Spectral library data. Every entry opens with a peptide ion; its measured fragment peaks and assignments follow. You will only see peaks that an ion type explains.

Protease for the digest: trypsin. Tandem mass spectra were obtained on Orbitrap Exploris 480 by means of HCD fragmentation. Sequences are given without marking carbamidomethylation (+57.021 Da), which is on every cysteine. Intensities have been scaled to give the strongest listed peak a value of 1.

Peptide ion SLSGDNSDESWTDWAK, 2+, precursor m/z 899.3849
129.102   0.56 "y1-H2O",
130.086   0.19 "y1-NH3",
147.113   0.39 "y1",
159.092   0.20 "Imm-W",
173.128   1.00 "a2",
200.139   0.24 "y2-H2O",
201.123   0.46 "b2",
404.228   0.30 "y3",
620.302   0.36 "y5",
806.386   0.19 "y6",
893.413   0.30 "y7",
1022.458   0.22 "y8",
1137.481   0.37 "y9",
1224.518   0.21 "y10",
1597.632   0.26 "y14"
Probability correct: 99%

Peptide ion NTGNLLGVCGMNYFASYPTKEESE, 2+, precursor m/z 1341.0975
172.071   0.05 "internal GN",
188.103   0.05 "a2",
216.097   0.16 "b2",
228.134   0.03 "internal NL",
273.119   0.10 "b3",
285.155   0.07 "internal GNL",
327.202   0.14 "internal PTK",
359.168   0.04 "a4",
369.151   0.04 "b4-H2O",
370.135   0.08 "b4-NH3",
386.202   0.07 "internal TGNL",
387.161   0.23 "b4",
398.241   0.04 "internal GNLL",
456.245   0.09 "internal PTKE",
472.252   0.09 "a5",
483.219   0.20 "b5-NH3",
500.245   0.35 "b5",
585.287   0.12 "internal PTKEE",
585.336   0.07 "a6",
595.320   0.09 "b6-H2O",
596.303   0.20 "b6-NH3",
613.329   0.11 "b6",
621.270   0.12 "y5",
653.324   0.13 "b7-NH3",
672.317   0.09 "internal PTKEES",
722.319   0.05 "y6",
751.409   0.06 "b8-H2O",
752.393   0.17 "b8-NH3",
769.418   0.08 "b8",
801.360   0.10 "y7-H2O",
819.371   1.00 "y7",
982.435   0.23 "y8",
1069.466   0.21 "y9",
1140.504   0.21 "y10",
1287.571   0.14 "y11",
1377.592   0.03 "b13-NH3",
1394.627   0.03 "b13",
1450.639   0.06 "y12",
1564.674   0.09 "y13",
1752.743   0.16 "y15",
1895.755   0.05 "y16-NH3",
1912.771   0.25 "y16",
2011.841   0.05 "y17",
2050.854   0.04 "y18-H2O",
2068.861   0.30 "y18",
2181.946   0.07 "y19"
Probability correct: 99%

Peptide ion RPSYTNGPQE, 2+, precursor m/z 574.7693
130.050   0.10 "y1-H2O",
148.060   0.24 "y1",
254.161   0.15 "b2",
258.108   0.08 "y2-H2O",
259.093   0.13 "y2-NH3",
356.145   0.24 "y3-NH3",
373.171   0.24 "y3",
380.176   0.11 "b7-NH3++",
388.688   0.10 "b7++",
430.192   0.07 "y4",
437.214   0.16 "b8++",
504.256   0.17 "b4",
605.304   0.22 "b5",
691.352   0.08 "a6",
719.346   0.41 "b6",
748.372   0.29 "a7",
758.358   0.28 "b7-H2O",
759.342   0.61 "b7-NH3",
776.368   1.00 "b7",
973.485   0.08 "a9",
1001.477   0.14 "b9"
Probability correct: 99%

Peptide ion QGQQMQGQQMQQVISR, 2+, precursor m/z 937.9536
168.076   0.06 "b2-H2O",
175.118   0.24 "y1",
186.088   0.14 "b2",
257.125   0.14 "internal QQ",
260.107   0.08 "internal QM",
262.151   0.43 "y2",
296.135   0.05 "b3-H2O",
297.119   0.26 "b3-NH3",
314.146   0.38 "b3",
375.234   0.40 "y3",
388.165   0.06 "internal QQM",
424.194   0.09 "b4-H2O",
425.177   0.51 "b4-NH3",
442.205   0.15 "b4",
445.187   0.09 "internal GQQM",
474.303   0.24 "y4",
555.235   0.08 "b5-H2O",
556.216   0.23 "b5-NH3",
573.248   0.11 "b5",
602.367   0.19 "y5",
684.281   0.08 "b6-NH3",
701.305   0.06 "b6",
730.421   0.29 "y6",
741.300   0.05 "b7-NH3",
836.410   0.09 "y14-H2O++",
861.462   0.27 "y7",
869.362   0.06 "b8-NH3",
928.946   0.84 "precursor-H2O++",
989.520   0.34 "y8",
997.420   0.07 "b9-NH3",
1117.582   0.14 "y9",
1157.583   0.07 "y10-NH3",
1174.598   1.00 "y10",
1273.548   0.05 "b11",
1285.625   0.17 "y11-NH3",
1302.658   0.55 "y11",
1433.697   0.39 "y12",
1544.737   0.06 "y13-NH3",
1561.760   0.13 "y13"
Probability correct: 99%